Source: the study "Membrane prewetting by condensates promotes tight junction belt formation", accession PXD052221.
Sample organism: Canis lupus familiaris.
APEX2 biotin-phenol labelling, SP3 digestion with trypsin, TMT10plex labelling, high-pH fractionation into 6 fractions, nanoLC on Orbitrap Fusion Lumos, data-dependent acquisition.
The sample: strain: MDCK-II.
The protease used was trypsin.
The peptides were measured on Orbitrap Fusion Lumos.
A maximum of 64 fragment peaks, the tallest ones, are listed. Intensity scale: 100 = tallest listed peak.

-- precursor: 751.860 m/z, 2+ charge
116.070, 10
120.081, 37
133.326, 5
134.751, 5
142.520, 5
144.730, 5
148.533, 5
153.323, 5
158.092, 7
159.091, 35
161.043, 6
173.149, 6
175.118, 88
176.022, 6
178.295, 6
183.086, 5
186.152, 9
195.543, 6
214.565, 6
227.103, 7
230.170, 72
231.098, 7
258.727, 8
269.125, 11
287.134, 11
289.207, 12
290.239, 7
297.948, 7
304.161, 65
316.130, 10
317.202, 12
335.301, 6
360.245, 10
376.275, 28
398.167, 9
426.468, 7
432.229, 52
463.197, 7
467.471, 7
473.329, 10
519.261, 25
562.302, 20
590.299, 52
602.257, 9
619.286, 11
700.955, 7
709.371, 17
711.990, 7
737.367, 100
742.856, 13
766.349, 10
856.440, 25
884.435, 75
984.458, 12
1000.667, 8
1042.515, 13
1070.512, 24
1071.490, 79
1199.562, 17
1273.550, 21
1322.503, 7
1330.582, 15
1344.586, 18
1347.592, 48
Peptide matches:
#1 (tmt)-SDSAFFWEER (confidence 0.99)
Theoretical neutral mass: 1501.7040 Da; Share of listed intensity explained: 72%; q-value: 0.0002; Observed mass: 1501.705 Da; Residues whose order the peaks leave open: none
Fragment annotation: 120.08 is imm(F) | 158.09 is y1-NH3 | 159.09 is imm(W) | 175.12 is y1 | 230.17 is cleaved tag | 287.13 is y2-NH3 | 289.21 is a1 | 304.16 is y2 | 316.13 is int(WE) | 317.20 is b1 | 432.23 is b2 | 463.20 is int(FWE) | 519.26 is b3 | 562.30 is a4 | 590.30 is b4 | 602.26 is y4-NH3 | 619.29 is y4 | 709.37 is a5 | 737.37 is b5 | 742.86 is prec-H2O++ | 766.35 is y5 | 856.44 is a6 | 884.44 is b6 | 984.46 is y7 | 1042.52 is a7 | 1070.51 is b7 | 1071.49 is y8 | 1199.56 is b8